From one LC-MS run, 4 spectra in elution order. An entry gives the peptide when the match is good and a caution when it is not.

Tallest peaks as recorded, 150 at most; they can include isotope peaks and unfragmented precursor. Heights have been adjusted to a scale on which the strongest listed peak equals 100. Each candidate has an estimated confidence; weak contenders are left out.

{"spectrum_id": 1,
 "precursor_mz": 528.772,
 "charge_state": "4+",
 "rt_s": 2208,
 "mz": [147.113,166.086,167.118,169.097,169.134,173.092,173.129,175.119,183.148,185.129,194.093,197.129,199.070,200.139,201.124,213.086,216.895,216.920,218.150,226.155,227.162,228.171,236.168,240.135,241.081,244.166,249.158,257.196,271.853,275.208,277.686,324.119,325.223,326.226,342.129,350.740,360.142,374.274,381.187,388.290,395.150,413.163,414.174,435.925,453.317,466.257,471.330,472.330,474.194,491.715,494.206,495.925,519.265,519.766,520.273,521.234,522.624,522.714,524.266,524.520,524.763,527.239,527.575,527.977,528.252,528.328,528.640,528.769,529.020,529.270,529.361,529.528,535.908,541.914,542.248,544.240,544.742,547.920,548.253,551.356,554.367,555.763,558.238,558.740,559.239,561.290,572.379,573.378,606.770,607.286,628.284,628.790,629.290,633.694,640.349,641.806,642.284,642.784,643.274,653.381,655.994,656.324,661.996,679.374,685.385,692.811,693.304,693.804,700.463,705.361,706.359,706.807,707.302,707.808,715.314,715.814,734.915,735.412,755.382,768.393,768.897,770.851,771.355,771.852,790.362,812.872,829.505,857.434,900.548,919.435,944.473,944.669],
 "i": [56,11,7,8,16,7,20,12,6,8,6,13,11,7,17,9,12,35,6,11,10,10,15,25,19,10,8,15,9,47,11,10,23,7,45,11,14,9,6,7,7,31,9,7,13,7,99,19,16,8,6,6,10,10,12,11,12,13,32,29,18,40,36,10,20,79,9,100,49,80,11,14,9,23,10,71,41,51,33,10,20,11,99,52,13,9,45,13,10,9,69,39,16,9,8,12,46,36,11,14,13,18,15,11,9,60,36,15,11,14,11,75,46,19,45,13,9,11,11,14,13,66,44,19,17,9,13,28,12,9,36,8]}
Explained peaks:
mz,ion
147.11,y1 +K
275.21,y2 +K
374.27,y3 +V
471.33,y4 +P
236.17,y4 2+
572.38,y5 +T
700.46,y6 +K
350.74,y6 2+
829.51,y7 +E
900.55,y8 +A
770.85,b16 2+
919.44,b19 2+ +TPV
655.99,b20 3+ +K
257.20,y2-H2O
453.32,y4-H2O
554.37,y5-H2O
277.69,y5-H2O 2+
199.07,b2-H3PO4
812.87,b17-NH3 2+
524.27,precursor-H2O 4+
524.52,precursor-NH3 4+
528.77,precursor 4+
240.14,internal-APA
325.22,internal-PVK
326.23,internal-PVK isotope
472.33,y4 isotope
529.02,precursor 4+ isotope
529.27,precursor 4+ 2nd isotope
573.38,y5 isotope
656.32,b20 3+ isotope
771.36,b16 2+ isotope
771.85,b16 2+ 2nd isotope
Potential peptides:
- S[+79.9663]ETAPAAPAAPAPAEKTPVKK | 0.55
- SET[+79.9663]APAAPAAPAPAEKTPVKK | 0.10
- anything else | 0.35

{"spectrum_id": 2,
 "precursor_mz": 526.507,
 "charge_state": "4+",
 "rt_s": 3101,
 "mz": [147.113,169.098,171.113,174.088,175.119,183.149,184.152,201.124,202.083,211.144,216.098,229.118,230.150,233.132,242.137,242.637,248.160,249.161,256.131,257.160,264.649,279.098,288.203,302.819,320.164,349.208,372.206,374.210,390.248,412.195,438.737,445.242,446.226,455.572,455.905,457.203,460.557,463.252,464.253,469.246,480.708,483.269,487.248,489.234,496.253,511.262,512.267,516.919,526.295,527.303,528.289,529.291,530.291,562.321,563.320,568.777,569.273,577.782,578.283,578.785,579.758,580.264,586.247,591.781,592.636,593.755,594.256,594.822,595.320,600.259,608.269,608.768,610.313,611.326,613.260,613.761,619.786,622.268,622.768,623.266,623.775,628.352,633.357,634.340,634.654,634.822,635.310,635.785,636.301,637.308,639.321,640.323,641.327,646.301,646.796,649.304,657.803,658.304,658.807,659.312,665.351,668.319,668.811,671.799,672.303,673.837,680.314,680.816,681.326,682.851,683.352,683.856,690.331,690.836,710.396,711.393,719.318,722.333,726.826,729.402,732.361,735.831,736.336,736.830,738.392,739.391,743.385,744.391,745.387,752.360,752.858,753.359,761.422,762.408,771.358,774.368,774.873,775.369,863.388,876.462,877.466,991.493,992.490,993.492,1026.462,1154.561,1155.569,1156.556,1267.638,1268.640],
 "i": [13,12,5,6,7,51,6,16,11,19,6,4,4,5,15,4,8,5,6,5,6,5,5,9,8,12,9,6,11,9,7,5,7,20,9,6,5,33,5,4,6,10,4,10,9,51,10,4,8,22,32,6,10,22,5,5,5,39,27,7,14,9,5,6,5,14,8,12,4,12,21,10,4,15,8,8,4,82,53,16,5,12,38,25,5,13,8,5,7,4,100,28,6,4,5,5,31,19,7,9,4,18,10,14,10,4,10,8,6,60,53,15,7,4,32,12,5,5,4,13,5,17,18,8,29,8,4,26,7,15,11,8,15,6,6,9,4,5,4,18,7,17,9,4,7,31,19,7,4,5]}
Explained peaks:
mz,ion
147.11,y1 +K
248.16,y2 +T
349.21,y3 +T
463.25,y4 +N
562.32,y5 +V
633.36,y6 +A
761.42,y7 +Q
690.33,y13 2+
774.37,y15 2+ +PA
202.08,b2 +NS
457.20,b5 +SPA
230.15,y2-H2O
445.24,y4-H2O
446.23,y4-NH3
744.39,y7-NH3
372.21,y7-H2O 2+
635.31,b7-H2O
636.30,b7-NH3
174.09,a2
464.25,y4 isotope
563.32,y5 isotope
637.31,b7-NH3 isotope
690.84,y13 2+ isotope
745.39,y7-NH3 isotope
774.87,y15 2+ isotope
775.37,y15 2+ 2nd isotope
Potential peptides:
- NSSPAVPAPTPEGVQAVNTTK plus a calcium ion in place of two protons (+37.947 Da), site not determined | 0.90
Protein's organism: Mus musculus

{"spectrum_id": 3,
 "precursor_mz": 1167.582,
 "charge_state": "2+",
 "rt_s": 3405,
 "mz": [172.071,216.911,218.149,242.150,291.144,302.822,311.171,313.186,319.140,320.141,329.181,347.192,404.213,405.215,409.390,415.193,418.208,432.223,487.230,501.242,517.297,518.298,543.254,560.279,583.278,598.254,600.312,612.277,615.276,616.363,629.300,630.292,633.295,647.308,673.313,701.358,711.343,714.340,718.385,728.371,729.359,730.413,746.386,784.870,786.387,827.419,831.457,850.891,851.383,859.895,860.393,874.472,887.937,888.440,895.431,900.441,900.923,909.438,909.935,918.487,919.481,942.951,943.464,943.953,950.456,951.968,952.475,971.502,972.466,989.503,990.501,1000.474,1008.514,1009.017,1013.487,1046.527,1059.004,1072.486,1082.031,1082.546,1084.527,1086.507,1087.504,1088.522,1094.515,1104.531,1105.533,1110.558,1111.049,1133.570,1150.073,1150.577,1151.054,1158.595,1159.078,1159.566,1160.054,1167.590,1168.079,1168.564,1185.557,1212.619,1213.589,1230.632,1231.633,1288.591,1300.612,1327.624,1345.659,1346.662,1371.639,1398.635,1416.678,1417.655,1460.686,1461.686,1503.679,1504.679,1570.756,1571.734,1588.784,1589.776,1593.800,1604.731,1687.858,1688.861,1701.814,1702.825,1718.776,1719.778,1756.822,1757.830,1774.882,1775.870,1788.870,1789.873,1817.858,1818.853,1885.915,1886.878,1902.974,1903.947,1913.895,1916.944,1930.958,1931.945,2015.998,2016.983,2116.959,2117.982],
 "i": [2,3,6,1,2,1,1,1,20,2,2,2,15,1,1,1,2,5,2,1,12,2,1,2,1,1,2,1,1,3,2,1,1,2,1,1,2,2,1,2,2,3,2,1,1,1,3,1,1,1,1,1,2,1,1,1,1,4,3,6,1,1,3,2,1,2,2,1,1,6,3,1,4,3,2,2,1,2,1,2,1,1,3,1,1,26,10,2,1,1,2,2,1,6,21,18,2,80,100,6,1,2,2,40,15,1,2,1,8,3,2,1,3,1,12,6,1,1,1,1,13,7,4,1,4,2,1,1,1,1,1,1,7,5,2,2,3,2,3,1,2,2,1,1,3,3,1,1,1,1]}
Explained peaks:
mz,ion
218.15,y2 +AK
347.19,y3 +E
404.21,y4 +G
517.30,y5 +L
616.36,y6 +V
730.41,y7 +N
831.46,y8 +T
918.49,y9 +S
1046.53,y10 +Q
1133.57,y11 +S
1230.63,y12 +P
1345.66,y13 +D
1460.69,y14 +D
1588.78,y15 +K
1687.86,y16 +V
1774.88,y17 +S
887.94,y17 2+
1902.97,y18 +Q
951.97,y18 2+
2016.00,y19 +I
1008.51,y19 2+
1082.03,y20 2+ +F
1110.56,y21 2+ +G
172.07,b2 +NG
319.14,b3 +F
432.22,b4 +I
560.28,b5 +Q
647.31,b6 +S
746.39,b7 +V
874.47,b8 +K
989.50,b9 +D
1104.53,b10 +D
1288.59,b12 +PS
1416.68,b13 +Q
1503.68,b14 +S
1604.73,b15 +T
1718.78,b16 +N
859.90,b16 2+
1817.86,b17 +V
909.44,b17 2+
1930.96,b18 +L
1059.00,b20 2+ +GE
1094.52,b21 2+ +A
329.18,y3-H2O
1212.62,y12-H2O
1213.59,y12-NH3
1327.62,y13-H2O
1570.76,y15-H2O
1571.73,y15-NH3
786.39,y15-NH3 2+
1885.92,y18-NH3
942.95,y18-H2O 2+
943.46,y18-NH3 2+
415.19,b4-NH3
543.25,b5-NH3
629.30,b6-H2O
630.29,b6-NH3
728.37,b7-H2O
729.36,b7-NH3
971.50,b9-H2O
972.47,b9-NH3
1086.51,b10-H2O
1087.50,b10-NH3
1398.64,b13-H2O
850.89,b16-H2O 2+
851.38,b16-NH3 2+
900.44,b17-H2O 2+
900.92,b17-NH3 2+
1913.90,b18-NH3
291.14,a3
718.39,a7
1789.87,a17
1158.60,precursor-H2O 2+
1159.08,precursor-NH3 2+
242.15,internal-IQ
615.28,internal-PSQSTN
320.14,b3 isotope
405.22,y4 isotope
518.30,y5 isotope
860.39,b16 2+ isotope
888.44,y17 2+ isotope
909.94,b17 2+ isotope
952.48,y18 2+ isotope
990.50,b9 isotope
1009.02,y19 2+ isotope
1105.53,b10 isotope
1231.63,y12 isotope
1346.66,y13 isotope
1461.69,y14 isotope
1504.68,b14 isotope
1589.78,y15 isotope
1688.86,y16 isotope
1719.78,b16 isotope
1818.85,b17 isotope
Potential peptides:
- NGFIQSVKDDPSQSTNVLGEAK | 0.75
- anything else | 0.25

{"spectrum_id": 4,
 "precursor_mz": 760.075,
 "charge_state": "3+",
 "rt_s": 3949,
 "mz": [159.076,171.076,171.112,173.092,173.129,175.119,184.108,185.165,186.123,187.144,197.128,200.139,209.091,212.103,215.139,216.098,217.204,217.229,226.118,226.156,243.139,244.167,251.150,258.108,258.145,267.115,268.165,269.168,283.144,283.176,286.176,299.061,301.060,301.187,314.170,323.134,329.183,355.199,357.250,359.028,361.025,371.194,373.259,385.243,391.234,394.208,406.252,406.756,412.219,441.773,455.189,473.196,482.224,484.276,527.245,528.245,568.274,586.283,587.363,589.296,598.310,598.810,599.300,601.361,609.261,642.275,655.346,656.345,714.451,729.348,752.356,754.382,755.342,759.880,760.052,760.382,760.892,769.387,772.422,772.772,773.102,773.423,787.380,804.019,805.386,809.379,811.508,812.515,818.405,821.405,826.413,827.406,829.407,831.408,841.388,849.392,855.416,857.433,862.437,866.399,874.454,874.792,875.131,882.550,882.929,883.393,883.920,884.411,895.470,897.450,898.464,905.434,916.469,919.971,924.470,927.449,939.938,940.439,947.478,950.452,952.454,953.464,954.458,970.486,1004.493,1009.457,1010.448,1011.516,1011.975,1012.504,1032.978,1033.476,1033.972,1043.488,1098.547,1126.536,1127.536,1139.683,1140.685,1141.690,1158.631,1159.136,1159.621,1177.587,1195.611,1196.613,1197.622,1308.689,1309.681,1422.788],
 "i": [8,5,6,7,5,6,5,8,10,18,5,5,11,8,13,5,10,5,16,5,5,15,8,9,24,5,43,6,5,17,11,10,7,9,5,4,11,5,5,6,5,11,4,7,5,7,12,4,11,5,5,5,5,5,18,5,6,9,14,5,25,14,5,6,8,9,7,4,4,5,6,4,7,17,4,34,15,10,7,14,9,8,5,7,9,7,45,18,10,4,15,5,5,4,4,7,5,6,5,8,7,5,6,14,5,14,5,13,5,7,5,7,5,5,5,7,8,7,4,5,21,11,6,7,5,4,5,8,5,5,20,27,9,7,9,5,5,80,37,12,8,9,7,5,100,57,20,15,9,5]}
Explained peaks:
mz,ion
244.17,y2 +PK
391.23,y3 +F
587.36,y5 +PV
1011.52,y9
1098.55,y10 +S
1195.61,y11 +P
598.31,y11 2+
1308.69,y12 +I
947.48,y18 2+
173.09,b2 +AT
286.18,b3 +L
385.24,b4 +V
857.43,b9
226.16,y2-H2O
1177.59,y11-H2O
589.30,y11-H2O 2+
895.47,y17-NH3 2+
268.17,b3-H2O
357.25,a4
258.11,internal-GAE
314.17,internal-AEI
355.20,internal-IPSG
371.19,internal-GAEI
609.26,internal-PSGTEH
269.17,b3-H2O isotope
598.81,y11 2+ isotope
1196.61,y11 isotope
1197.62,y11 2nd isotope
Potential peptides:
- ATLVSQGAEIIPSGTEHPVFPK | 0.99
Monoisotopic mass: 2277.2005 Da | Protein's organism: Mus musculus | Specificity: one end was not made by the enzyme

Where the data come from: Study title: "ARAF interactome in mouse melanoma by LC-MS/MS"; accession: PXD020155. Sampled organism(s): Mus musculus. Conditions of this sample: strain: NRAS-mutated mouse melanoma cells; material: cultured melanoma cells; medium: HAM F-12 with 10% fetal bovine serum; extract: anti-ARAF immunoprecipitation, on-bead tryptic digest. Protease used: trypsin. The fragmentation method was HCD, and the measurements were made on Q Exactive HF-X.